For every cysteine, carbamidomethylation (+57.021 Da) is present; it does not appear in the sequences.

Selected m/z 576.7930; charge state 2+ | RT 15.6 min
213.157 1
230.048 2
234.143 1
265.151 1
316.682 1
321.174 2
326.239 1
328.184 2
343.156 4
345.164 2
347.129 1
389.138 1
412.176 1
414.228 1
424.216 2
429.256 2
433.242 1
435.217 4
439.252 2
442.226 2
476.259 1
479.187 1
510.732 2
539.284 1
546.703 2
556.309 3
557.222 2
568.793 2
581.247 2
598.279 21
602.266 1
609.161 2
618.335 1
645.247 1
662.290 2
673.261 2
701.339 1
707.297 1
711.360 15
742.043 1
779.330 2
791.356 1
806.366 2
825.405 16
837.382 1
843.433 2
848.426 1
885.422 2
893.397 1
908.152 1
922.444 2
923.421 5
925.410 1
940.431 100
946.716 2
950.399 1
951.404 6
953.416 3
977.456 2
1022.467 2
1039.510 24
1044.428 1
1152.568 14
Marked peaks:
y_8	940.431
y_5	598.279
y_7	825.405
y_6	711.360
y_4	435.217
int DNL	343.156
b_4	442.226
y_9-NH3	1022.467
b_3	328.184
y_3	321.174
y_5-NH3	581.247
b_4-H2O	424.216
y_2	234.143
b_2	213.157
b_6-NH3	701.339
a_4	414.228
Putative peptide: IVDNLYNSSK
Reliability: near certain, 99%
Chemical formula: C50H81N13O18; Share of listed intensity explained: 60%; Cleavages seen: 7 of 9; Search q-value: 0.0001; From protein: NAD-dependent epimerase/dehydratase domain-containing protein (PDIGIT_LOCUS1920, A0A9W4XKY6); Neutral mass: 1151.571 Da

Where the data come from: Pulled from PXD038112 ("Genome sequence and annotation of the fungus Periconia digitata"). Derived from Periconia digitata. Sample conditions: strain: Y3 (CNCM I-4278); material: mycelium. Proteolytic enzyme: trypsin. The experiment used timsTOF Pro as its mass spectrometer.